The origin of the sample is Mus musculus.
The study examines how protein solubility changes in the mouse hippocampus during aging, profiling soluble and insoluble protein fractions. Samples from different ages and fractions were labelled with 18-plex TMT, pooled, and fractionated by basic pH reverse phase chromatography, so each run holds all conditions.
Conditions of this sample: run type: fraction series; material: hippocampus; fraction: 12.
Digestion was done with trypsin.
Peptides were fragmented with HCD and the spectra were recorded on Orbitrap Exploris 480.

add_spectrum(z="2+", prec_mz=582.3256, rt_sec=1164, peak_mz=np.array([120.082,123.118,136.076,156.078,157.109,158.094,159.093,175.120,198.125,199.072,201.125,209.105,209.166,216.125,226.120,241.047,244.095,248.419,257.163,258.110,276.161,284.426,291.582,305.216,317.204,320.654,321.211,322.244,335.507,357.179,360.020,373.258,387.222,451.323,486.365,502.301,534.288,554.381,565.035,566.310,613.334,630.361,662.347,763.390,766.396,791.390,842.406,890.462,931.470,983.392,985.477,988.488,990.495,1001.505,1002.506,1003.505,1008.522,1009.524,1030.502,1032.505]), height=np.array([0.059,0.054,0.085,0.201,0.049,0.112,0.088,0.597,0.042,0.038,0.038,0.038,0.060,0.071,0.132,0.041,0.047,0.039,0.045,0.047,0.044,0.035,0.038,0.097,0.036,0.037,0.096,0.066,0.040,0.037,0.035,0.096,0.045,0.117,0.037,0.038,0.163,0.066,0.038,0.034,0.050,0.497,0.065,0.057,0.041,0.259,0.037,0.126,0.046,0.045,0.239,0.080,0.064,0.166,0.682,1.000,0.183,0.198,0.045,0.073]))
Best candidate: (+304.21)-NDQEVVR - fairly confident
Molecular formula: C42[13C]7H83N13[15N]2O17 | Calculated monoisotopic mass: 1162.6267 Da | Bonds covered: 5 of 6 | Protein match: Nestin (Nes, Q6P5H2) | Species: Mus musculus | Measured neutral mass: 1162.637 Da | Stretches of unproven order: N1-D2
Peak assignments: y1-H2O 157.11, y1-NH3 158.09, y1 175.12, y2-NH3 257.16, tag ion 305.22, internal-QEV 357.18, y3 373.26, y4 502.30, b2 534.29, y5-NH3 613.33, y5 630.36, b3 662.35, a4 763.39, b4 791.39, b5 890.46